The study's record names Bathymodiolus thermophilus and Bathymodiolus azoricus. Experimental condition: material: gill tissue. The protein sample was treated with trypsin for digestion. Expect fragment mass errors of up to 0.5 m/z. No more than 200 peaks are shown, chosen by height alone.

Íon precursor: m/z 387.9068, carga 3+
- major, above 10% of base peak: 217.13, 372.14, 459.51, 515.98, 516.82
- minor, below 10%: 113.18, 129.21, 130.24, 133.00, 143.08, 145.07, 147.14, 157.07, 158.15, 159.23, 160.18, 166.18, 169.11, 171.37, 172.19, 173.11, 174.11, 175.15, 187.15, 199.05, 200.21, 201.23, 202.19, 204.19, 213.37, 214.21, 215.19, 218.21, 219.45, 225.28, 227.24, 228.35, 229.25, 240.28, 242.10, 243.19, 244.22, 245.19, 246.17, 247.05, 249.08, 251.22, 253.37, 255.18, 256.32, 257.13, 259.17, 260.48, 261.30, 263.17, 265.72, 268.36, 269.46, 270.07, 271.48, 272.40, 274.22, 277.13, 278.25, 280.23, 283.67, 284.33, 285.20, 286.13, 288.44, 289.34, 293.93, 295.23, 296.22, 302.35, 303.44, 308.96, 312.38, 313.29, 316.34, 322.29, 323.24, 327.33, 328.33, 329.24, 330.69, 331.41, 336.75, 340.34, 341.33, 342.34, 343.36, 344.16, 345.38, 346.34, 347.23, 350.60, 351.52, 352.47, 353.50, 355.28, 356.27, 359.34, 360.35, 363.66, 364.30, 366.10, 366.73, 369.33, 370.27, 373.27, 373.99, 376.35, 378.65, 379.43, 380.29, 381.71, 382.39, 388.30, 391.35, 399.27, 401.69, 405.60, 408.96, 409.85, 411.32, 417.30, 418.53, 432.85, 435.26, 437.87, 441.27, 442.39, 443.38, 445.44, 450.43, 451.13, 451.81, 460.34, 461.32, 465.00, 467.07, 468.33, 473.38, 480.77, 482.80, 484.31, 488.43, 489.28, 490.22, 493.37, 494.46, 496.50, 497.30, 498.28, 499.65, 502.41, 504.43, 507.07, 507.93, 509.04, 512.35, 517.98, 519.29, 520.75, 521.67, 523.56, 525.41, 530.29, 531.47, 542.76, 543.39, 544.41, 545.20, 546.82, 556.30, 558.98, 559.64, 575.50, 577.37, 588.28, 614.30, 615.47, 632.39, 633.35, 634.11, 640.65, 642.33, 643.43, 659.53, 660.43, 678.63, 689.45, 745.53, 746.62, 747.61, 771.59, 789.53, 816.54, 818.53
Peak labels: a2 217.13 | b2 245.19 | y7(2+) 408.96 | y8(2+) 459.51 | y9-H2O(2+) 507.07 | y9(2+) 515.98
Shortlist:
  MITAIIKPFK (confidence 99%)
Mass error: -0.5 ppm | Cleavages seen: 3 of 9 | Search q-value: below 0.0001 | Observed mass: 1160.699 Da | Order not shown by the fragments: A4-K10